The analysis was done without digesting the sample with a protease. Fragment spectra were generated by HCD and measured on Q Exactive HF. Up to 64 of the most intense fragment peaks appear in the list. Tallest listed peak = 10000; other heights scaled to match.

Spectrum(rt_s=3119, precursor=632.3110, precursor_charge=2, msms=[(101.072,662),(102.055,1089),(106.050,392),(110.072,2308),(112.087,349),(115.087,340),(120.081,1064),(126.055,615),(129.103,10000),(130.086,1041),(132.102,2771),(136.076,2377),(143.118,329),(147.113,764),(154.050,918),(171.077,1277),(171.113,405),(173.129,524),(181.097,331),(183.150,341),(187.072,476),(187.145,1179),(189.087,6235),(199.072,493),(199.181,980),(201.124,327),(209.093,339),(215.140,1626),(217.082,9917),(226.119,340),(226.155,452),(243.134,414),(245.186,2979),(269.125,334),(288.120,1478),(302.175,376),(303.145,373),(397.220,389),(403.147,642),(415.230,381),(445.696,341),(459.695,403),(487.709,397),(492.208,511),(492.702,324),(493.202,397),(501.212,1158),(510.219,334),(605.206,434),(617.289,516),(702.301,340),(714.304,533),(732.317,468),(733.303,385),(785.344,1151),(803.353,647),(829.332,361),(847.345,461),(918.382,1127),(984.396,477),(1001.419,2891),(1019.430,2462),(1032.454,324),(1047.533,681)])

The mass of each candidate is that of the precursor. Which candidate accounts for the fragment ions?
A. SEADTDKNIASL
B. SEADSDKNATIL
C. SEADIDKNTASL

Candidate B. Matched b and y ions per candidate: 5 for A, 13 for B and 5 for C.

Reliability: almost certain
Identified fragments: {"102.06": "immonium E", "132.10": "y(1)", "187.07": "int(AD)", "187.15": "int(TI-CO)", "189.09": "a(2)", "199.07": "b(2)-H2O", "215.14": "int(TI)", "217.08": "b(2)", "245.19": "y(2)", "288.12": "b(3)", "403.15": "b(4)", "415.23": "int(KNAT)", "459.70": "b(9)++", "501.21": "b(10)-H2O++", "510.22": "b(10)++", "605.21": "b(6)", "733.30": "b(7)", "829.33": "b(8)-H2O", "847.35": "b(8)", "918.38": "b(9)", "1001.42": "b(10)-H2O", "1019.43": "b(10)", "1047.53": "y(10)"}